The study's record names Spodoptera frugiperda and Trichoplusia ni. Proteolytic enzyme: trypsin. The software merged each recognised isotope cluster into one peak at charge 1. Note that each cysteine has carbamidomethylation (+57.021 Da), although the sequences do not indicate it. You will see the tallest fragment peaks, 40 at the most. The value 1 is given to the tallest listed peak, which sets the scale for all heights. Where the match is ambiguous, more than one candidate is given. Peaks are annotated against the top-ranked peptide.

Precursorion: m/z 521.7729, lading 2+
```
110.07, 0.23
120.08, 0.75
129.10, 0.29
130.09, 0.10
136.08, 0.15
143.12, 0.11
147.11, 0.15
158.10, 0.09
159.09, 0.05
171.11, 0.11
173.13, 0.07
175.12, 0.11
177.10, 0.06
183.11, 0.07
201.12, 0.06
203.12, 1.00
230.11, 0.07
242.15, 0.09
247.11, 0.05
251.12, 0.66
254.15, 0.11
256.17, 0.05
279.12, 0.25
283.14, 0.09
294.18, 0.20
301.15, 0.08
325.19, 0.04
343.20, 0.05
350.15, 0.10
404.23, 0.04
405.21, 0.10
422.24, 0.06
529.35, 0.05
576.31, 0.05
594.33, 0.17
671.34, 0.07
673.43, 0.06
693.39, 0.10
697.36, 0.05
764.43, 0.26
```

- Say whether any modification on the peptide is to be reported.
  None.

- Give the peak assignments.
  147.11 y1, 294.18 y2, 422.24 y3, 594.33 y5, 693.39 y6, 764.43 y7, 279.12 b2, 350.15 b3, 129.10 y1-H2O, 130.09 y1-NH3, 404.23 y3-H2O, 405.21 y3-NH3, 576.31 y5-H2O, 251.12 a2, 143.12 internal-AV-CO, 171.11 internal-AV, 230.11 internal-TQ, 242.15 internal-AVA, 283.14 internal-ATQ-H2O, 301.15 internal-ATQ, 343.20 internal-AVAT, 120.08 imm(F)

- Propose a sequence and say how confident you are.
  FMAVATQFK 0.99

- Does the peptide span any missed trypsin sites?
  It has none.

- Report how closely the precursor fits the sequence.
  Error in ppm: -0.5 (calculated m/z 521.7731).